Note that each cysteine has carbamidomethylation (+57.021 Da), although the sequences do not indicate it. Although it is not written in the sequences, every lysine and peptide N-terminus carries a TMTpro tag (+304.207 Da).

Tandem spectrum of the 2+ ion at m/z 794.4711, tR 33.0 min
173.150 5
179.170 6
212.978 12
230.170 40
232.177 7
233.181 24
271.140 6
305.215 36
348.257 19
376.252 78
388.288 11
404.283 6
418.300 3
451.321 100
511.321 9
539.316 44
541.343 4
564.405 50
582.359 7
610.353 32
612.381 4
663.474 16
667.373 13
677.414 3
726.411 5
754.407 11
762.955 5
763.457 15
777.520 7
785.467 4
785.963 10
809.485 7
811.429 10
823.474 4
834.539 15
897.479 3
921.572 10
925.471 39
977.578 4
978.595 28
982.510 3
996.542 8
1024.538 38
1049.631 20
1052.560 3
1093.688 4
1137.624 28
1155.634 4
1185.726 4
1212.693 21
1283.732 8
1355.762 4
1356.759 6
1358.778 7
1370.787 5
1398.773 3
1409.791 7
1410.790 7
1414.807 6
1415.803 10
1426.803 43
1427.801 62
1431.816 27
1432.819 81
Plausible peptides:
* AYAGSGNVLK: near certain, 99%
Modifications: only the fixed ones
Formula: C59[13C]14H120N14[15N]4O20
Calculated monoisotopic mass: 1586.9277 Da
Precursor error: -0.1 ppm
Explained intensity: 60%
Organism: Homo sapiens
Precursor neutral mass: 1586.928 Da
Order taken from the database: none
Ions assigned: y1 451.321; y2 564.405; y3 663.474; y4 777.520; y5 834.539; y6 921.572; y7 978.595; y8 1049.631; y9 1212.693; b1 376.252; b2 539.316; b3 610.353; b4 667.373; b5 754.407; b6 811.429; b7 925.471; b8 1024.538; b9 1137.624; a1 348.257; a2 511.321; a3 582.359; a5 726.411; a7 897.479; a8 996.542; prec-H2O(2+) 785.467; prec-NH3(2+) 785.963; internal-GNV 271.140; cleaved tag 305.215

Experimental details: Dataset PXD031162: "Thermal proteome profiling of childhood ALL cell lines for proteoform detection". Species: Homo sapiens. Thermal proteome profiling of 20 childhood B cell precursor acute lymphoblastic leukemia cell lines was used to detect functional proteoform groups from peptide melting curves and to link proteoform thermal stability to drug sensitivity. Each TMTpro 16-plex set combines eight heating temperatures (41–63 °C) of two cell lines and was deeply fractionated by HiRIEF before LC-MS/MS. Sample details: material: cells; health: childhood B cell precursor acute lymphoblastic leukemia; extract: soluble protein after heat treatment; fraction: 57. Peptides were produced with trypsin as the protease. These are HCD spectra acquired on Q Exactive HF.